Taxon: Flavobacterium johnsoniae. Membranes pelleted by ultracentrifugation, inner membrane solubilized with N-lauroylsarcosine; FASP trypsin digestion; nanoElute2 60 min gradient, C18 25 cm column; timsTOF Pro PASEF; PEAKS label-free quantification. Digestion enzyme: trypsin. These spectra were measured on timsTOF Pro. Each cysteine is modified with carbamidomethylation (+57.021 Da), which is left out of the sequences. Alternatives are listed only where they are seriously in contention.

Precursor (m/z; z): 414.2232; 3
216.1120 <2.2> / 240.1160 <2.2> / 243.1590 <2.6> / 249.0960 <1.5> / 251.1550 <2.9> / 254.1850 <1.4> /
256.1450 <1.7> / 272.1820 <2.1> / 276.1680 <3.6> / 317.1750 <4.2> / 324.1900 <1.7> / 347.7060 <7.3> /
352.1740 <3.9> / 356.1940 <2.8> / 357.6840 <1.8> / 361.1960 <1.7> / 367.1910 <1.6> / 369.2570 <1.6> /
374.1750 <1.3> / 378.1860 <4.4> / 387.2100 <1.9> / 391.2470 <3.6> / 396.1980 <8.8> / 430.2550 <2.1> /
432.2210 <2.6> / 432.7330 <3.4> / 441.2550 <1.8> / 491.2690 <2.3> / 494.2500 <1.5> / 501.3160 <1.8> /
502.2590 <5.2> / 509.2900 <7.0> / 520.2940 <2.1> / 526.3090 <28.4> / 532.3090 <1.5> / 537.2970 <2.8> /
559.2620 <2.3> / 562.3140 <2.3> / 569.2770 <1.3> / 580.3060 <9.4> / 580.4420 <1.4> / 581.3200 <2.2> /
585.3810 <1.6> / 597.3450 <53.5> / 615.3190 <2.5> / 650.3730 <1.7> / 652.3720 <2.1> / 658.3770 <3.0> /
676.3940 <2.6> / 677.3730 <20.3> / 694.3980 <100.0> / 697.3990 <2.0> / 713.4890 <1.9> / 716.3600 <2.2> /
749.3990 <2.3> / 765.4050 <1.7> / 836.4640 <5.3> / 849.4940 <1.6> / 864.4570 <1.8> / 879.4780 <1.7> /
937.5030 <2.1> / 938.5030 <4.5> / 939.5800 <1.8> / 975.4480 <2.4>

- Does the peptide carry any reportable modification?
  No, none to report.

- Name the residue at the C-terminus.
  R = arginine.

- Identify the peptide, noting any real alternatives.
  GVFGWPAIHTR, probability 99%

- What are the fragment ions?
  276.1680 y2, 347.7060 y6++, 396.1980 y3-NH3, 509.2900 y4-NH3, 526.3090 y4, 597.3450 y5, 676.3940 y6-H2O, 677.3730 y6-NH3, 694.3980 y6, 937.5030 y8

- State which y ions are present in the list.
  y2, y4, y5, y6 and y8.

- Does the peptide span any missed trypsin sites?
  Missed cleavages: none.

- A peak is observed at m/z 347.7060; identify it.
  The ion observed at m/z 347.7060 is y6++. It represents the last 6 residues (PAIHTR), charge 2+.